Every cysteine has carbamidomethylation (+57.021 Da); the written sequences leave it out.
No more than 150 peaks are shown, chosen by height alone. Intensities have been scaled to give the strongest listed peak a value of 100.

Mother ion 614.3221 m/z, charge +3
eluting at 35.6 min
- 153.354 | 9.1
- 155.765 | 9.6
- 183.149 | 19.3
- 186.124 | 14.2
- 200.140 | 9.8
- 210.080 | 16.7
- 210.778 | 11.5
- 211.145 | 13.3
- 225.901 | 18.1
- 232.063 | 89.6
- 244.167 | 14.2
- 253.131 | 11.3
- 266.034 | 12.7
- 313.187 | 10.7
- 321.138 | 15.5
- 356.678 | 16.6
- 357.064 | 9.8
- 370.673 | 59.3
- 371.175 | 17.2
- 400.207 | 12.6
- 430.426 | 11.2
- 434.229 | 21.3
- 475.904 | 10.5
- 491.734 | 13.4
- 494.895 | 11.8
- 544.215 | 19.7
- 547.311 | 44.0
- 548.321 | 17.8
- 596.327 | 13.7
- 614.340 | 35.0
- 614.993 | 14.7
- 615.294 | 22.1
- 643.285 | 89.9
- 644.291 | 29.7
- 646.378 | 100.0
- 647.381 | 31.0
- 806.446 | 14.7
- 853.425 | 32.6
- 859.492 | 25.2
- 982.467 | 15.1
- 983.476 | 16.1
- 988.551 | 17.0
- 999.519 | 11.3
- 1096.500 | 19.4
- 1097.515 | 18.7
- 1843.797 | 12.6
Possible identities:
1) GYHADVPLENVVIESAK	very high
PTMs: none | Monoisotopic mass: 1839.9367 Da | Precursor mass error: +4.2 ppm | Cleavages seen: 9 of 16 | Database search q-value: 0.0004 | Precursor neutral mass: 1839.944 Da | Order not fixed by the main ion series: G1-D5, E14-K17
Assigned peaks: 646.378 y6; 643.285 b6; 370.673 b7²⁺; 547.311 y5; 853.425 b8; 647.381 y6+i; 644.291 b6+i; 859.492 y8; 615.294 a6; 434.229 y4; 544.215 b5; 1096.500 b10; 183.149 internal-PL-CO; 371.175 b7²⁺+i; 983.476 b9+i; 982.467 b9; 491.734 b9²⁺; 211.145 internal-PL; 313.187 internal-NVV; 200.140 y2-H2O

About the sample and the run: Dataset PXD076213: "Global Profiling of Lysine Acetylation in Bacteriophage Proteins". Protease used: trypsin. MS2 spectra: HCD, acquired on Q Exactive HF.